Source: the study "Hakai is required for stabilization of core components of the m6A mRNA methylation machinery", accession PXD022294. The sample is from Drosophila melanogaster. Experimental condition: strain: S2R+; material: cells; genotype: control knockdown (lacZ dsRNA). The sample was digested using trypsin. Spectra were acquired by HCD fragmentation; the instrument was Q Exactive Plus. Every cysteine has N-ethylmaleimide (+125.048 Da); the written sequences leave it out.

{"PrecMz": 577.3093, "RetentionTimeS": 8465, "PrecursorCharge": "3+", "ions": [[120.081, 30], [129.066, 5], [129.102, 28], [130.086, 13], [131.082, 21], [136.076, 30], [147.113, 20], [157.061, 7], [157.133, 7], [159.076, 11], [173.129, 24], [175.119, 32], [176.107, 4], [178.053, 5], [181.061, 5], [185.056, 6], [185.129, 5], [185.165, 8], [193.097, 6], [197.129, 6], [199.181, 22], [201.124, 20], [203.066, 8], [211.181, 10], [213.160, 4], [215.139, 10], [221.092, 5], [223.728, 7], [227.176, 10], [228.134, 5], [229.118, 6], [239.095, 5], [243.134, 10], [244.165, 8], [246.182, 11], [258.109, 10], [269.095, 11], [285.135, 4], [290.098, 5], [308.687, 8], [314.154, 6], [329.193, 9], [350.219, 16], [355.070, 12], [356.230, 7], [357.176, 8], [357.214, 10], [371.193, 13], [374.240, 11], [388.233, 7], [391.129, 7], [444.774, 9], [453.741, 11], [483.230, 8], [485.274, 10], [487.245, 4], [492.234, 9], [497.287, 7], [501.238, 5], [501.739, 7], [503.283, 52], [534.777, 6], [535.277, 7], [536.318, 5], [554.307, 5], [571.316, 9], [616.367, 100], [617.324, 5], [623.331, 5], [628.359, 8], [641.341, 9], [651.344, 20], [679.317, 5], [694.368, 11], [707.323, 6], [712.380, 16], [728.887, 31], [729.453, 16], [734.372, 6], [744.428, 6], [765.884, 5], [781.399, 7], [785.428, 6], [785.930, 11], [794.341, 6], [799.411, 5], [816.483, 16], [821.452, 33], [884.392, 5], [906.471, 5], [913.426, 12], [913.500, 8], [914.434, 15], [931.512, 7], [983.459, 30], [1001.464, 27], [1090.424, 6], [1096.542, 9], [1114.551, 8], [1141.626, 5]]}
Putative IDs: {"VLHFGSASDSLIEQVK": 0.99}
Mods: none | Chemical formula: C77H124N20O25 | Calculated monoisotopic mass: 1728.9046 Da | Precursor mass error: +0.8 ppm | Cleavages seen: 14 of 15 | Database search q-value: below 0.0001 | Measured neutral mass: 1728.906 Da
Annotated peaks: imm. F 120.081; y1-H2O 129.102; y1-NH3 130.086; int SA-CO 131.082; y1 147.113; int SA 159.076; int SL-CO 173.129; int SD-H2O 185.056; a2 185.165; int LI-CO 199.181; int SL 201.124; int SD 203.066; b2 213.160; int IE-CO 215.139; int LI 227.176; int QV 228.134; int IE 243.134; y2 246.182; int EQ 258.109; int HF 285.135; int SDS 290.098; y5 2+ 308.687; b3 350.219; y3-H2O 356.230; int EQV 357.176; y3-NH3 357.214; int IEQ 371.193; y3 374.240; y4-H2O 485.274; b10-H2O 2+ 492.234; b4 497.287; b10 2+ 501.238; y4 503.283; b5 554.307; y5 616.367; y12 2+ 617.324; b6-H2O 623.331; b6 641.341; b7-H2O 694.368; b7 712.380; y6 729.453; b8-H2O 781.399; b8 799.411; y7 816.483; y8-H2O 913.500; b9 914.434; y8 931.512; b10-H2O 983.459; b10 1001.464; b11-H2O 1096.542; b11 1114.551